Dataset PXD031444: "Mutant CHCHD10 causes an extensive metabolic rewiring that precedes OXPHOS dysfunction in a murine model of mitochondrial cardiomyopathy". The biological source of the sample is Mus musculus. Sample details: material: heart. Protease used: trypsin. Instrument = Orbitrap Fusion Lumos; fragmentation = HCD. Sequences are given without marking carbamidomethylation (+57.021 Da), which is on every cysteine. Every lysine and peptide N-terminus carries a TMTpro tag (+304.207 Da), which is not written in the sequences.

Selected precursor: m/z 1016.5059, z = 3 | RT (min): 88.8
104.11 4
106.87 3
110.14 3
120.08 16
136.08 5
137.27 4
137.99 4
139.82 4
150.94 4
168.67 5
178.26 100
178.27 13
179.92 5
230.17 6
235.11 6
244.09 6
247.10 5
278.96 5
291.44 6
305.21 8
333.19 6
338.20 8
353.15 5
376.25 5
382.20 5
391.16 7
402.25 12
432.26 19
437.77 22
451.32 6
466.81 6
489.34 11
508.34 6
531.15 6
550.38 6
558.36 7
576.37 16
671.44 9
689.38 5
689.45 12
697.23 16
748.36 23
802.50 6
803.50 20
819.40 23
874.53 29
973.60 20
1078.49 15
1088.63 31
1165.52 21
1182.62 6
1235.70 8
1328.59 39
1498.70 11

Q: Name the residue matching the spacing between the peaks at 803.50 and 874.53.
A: Observed 71.03, residue mass 71.04, matched to alanine (A).

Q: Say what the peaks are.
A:
ion	m/z
y3	333.19
y4	432.26
y7	748.36
y8	819.40
y10	1078.49
y11	1165.52
y12	1328.59
y14	1498.70
b1	376.25
b2	489.34
b3	576.37
b4	689.45
b5	803.50
b6	874.53
b7	973.60
b8	1088.63
b9	1235.70
b3-18	558.36
b4-18	671.44
internal-QD	244.09
internal-DFQ	391.16
imm F	120.08
imm Y	136.08
whole tag	305.21

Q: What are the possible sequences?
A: ALSLNAVDFQDAGIYSCVASNDVGTR
Assignment confidence: 99%